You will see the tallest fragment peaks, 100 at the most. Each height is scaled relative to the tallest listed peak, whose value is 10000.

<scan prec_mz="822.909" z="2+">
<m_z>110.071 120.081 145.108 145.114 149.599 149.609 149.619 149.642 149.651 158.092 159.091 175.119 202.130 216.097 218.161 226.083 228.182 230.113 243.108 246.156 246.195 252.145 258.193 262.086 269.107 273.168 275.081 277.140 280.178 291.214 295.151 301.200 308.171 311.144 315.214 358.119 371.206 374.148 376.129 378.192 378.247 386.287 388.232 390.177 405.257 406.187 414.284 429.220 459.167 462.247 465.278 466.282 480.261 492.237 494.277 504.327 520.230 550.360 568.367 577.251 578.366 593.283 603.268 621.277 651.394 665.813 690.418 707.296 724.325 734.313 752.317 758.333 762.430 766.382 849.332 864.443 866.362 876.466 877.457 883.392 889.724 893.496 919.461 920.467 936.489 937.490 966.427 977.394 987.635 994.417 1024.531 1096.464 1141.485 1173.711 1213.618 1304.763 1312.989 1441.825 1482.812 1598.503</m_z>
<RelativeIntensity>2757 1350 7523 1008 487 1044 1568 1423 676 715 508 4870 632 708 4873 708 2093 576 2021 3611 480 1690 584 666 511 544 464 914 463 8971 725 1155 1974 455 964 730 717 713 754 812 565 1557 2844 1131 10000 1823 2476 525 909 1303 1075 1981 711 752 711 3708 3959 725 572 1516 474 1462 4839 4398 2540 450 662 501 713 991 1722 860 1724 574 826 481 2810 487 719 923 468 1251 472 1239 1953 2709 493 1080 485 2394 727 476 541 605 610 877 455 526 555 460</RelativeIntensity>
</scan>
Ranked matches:
1. (+144.10)-TC(+57.02)NTMNQFVNK(+144.10) (prob. 99%)
PTMs: an iTRAQ 4-plex tag on the N-terminus, carbamidomethylation on C2 and an iTRAQ 4-plex tag on K11 | Monoisotopic mass: 1643.8003 Da | Share of listed intensity explained: 58% | From protein: COP9 signalosome complex subunit 6 (Cops6, O88545) | Residues: 295-305 | Species: Mus musculus | Measured neutral mass: 1643.803 Da | Order not fixed by the main ion series: none
Peak assignments: 120.081 (Imm-F); 145.108 (cleaved tag); 216.097 (int NT); 218.161 (a1); 243.108 (int NQ); 246.156 (b1); 275.081 (int C(+57.02)N); 291.214 (y1); 358.119 (int C(+57.02)NT-H2O); 374.148 (int MNQ); 376.129 (int C(+57.02)NT); 378.192 (a2); 388.232 (y2-NH3); 390.177 (int NQF); 405.257 (y2); 406.187 (b2); 492.237 (a3); 504.327 (y3); 520.230 (b3); 593.283 (a4); 603.268 (b4-H2O); 621.277 (b4); 651.394 (y4); 724.325 (a5); 734.313 (b5-H2O); 752.317 (b5); 762.430 (y5-NH3); 849.332 (b6-NH3); 866.362 (b6); 876.466 (y6-NH3); 893.496 (y6); 966.427 (a7); 977.394 (b7-NH3); 994.417 (b7); 1024.531 (y7); 1141.485 (b8)

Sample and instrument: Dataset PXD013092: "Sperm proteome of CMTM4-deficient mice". organism=Mus musculus. Cmtm4 knockout mice made by CRISPR-Cas9 show male infertility. Sperm proteins from pooled knockout and wild-type mice were compared by iTRAQ-labelled quantitative proteomics. Recorded for this sample: material: sperm; itraq mix: Cmtm4 knockout and wild type. The proteins underwent trypsin digestion. Source instrument: Q Exactive.